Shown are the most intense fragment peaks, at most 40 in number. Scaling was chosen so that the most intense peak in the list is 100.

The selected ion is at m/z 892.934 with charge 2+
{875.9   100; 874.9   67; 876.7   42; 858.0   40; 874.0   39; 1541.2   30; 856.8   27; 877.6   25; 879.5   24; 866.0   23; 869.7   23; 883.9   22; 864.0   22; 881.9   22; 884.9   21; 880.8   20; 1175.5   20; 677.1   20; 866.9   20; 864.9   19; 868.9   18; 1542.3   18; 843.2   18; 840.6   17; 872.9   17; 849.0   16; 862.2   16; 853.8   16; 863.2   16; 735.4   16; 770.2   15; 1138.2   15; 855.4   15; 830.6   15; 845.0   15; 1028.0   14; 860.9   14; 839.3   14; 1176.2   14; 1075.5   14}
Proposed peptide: NDIAVIMYTSGSTGMPK 0.90
Calculated monoisotopic mass: 1783.8485 Da | Matched intensity: 11% | Bond coverage: 3 of 16 | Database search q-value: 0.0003 | Measured neutral mass: 1783.853 Da
Fragment annotation:
{875.9   100 <?>; 874.9   67 <?>; 876.7   42 <?>; 858.0   40 <?>; 874.0   39 <?>; 1541.2   30 <b15>; 856.8   27 <?>; 877.6   25 <?>; 879.5   24 <?>; 866.0   23 <?>; 869.7   23 <?>; 883.9   22 <prec-H2O++>; 864.0   22 <?>; 881.9   22 <?>; 884.9   21 <?>; 880.8   20 <?>; 1175.5   20 <?>; 677.1   20 <y7>; 866.9   20 <?>; 864.9   19 <?>; 868.9   18 <?>; 1542.3   18 <b15 M+1>; 843.2   18 <?>; 840.6   17 <?>; 872.9   17 <?>; 849.0   16 <?>; 862.2   16 <?>; 853.8   16 <?>; 863.2   16 <?>; 735.4   16 <?>; 770.2   15 <?>; 1138.2   15 <?>; 855.4   15 <?>; 830.6   15 <?>; 845.0   15 <?>; 1028.0   14 <y10>; 860.9   14 <?>; 839.3   14 <?>; 1176.2   14 <?>; 1075.5   14 <?>}

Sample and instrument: Digestion was done with trypsin. Fragmented using CID. Fragments were measured at unit resolution, so match them within 0.5 m/z.